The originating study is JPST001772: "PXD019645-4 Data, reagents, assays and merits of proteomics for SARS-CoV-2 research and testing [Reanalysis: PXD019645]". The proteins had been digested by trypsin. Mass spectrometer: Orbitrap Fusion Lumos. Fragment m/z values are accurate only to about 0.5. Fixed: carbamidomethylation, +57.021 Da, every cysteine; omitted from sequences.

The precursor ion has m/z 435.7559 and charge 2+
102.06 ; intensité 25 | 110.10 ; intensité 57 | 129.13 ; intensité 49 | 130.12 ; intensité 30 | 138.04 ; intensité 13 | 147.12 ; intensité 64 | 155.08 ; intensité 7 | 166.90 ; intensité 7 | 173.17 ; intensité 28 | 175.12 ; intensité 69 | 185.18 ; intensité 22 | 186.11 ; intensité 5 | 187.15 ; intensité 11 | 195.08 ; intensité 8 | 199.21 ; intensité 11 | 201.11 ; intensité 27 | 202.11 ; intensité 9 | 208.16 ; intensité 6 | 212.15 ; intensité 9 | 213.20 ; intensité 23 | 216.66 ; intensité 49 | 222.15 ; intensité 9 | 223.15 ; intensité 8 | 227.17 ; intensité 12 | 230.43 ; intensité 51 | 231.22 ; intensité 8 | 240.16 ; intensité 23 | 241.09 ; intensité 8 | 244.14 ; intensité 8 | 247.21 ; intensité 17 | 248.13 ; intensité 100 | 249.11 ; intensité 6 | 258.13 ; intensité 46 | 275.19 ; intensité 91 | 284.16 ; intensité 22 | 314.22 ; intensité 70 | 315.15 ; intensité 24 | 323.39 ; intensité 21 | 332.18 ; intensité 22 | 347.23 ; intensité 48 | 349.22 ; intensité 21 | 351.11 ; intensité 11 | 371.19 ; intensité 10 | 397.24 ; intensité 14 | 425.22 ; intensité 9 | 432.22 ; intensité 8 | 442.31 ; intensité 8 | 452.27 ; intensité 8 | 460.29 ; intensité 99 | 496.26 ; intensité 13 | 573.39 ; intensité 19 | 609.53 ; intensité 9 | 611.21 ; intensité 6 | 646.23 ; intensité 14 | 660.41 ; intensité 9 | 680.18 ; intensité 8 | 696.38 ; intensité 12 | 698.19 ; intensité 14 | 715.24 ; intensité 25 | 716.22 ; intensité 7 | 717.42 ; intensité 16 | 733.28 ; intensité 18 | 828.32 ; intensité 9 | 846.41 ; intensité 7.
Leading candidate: SSSLVIHK
ID confidence: 0.99
PTMs: none | Formula: C38H67N11O12 | Calculated mass: 869.4971 Da | Precursor error: +0.2 ppm | Intensity explained: 21% | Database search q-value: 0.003
Annotated peaks:
102.06 ; intensité 25 "unassigned" | 110.10 ; intensité 57 "Imm-H" | 129.13 ; intensité 49 "y1-18" | 130.12 ; intensité 30 "unassigned" | 138.04 ; intensité 13 "unassigned" | 147.12 ; intensité 64 "y1 or a2" | 155.08 ; intensité 7 "unassigned" | 166.90 ; intensité 7 "unassigned" | 173.17 ; intensité 28 "unassigned" | 175.12 ; intensité 69 "b2" | 185.18 ; intensité 22 "unassigned" | 186.11 ; intensité 5 "unassigned" | 187.15 ; intensité 11 "unassigned" | 195.08 ; intensité 8 "unassigned" | 199.21 ; intensité 11 "unassigned" | 201.11 ; intensité 27 "unassigned" | 202.11 ; intensité 9 "unassigned" | 208.16 ; intensité 6 "unassigned" | 212.15 ; intensité 9 "unassigned" | 213.20 ; intensité 23 "unassigned" | 216.66 ; intensité 49 "unassigned" | 222.15 ; intensité 9 "unassigned" | 223.15 ; intensité 8 "unassigned" | 227.17 ; intensité 12 "unassigned" | 230.43 ; intensité 51 "unassigned" | 231.22 ; intensité 8 "unassigned" | 240.16 ; intensité 23 "unassigned" | 241.09 ; intensité 8 "unassigned" | 244.14 ; intensité 8 "b3-18" | 247.21 ; intensité 17 "unassigned" | 248.13 ; intensité 100 "unassigned" | 249.11 ; intensité 6 "unassigned" | 258.13 ; intensité 46 "unassigned" | 275.19 ; intensité 91 "unassigned" | 284.16 ; intensité 22 "y2" | 314.22 ; intensité 70 "unassigned" | 315.15 ; intensité 24 "unassigned" | 323.39 ; intensité 21 "unassigned" | 332.18 ; intensité 22 "unassigned" | 347.23 ; intensité 48 "unassigned" | 349.22 ; intensité 21 "unassigned" | 351.11 ; intensité 11 "unassigned" | 371.19 ; intensité 10 "unassigned" | 397.24 ; intensité 14 "y3" | 425.22 ; intensité 9 "unassigned" | 432.22 ; intensité 8 "unassigned" | 442.31 ; intensité 8 "unassigned" | 452.27 ; intensité 8 "unassigned" | 460.29 ; intensité 99 "unassigned" | 496.26 ; intensité 13 "y4" | 573.39 ; intensité 19 "unassigned" | 609.53 ; intensité 9 "y5" | 611.21 ; intensité 6 "unassigned" | 646.23 ; intensité 14 "unassigned" | 660.41 ; intensité 9 "unassigned" | 680.18 ; intensité 8 "unassigned" | 696.38 ; intensité 12 "y6" | 698.19 ; intensité 14 "unassigned" | 715.24 ; intensité 25 "unassigned" | 716.22 ; intensité 7 "unassigned" | 717.42 ; intensité 16 "unassigned" | 733.28 ; intensité 18 "unassigned" | 828.32 ; intensité 9 "unassigned" | 846.41 ; intensité 7 "unassigned".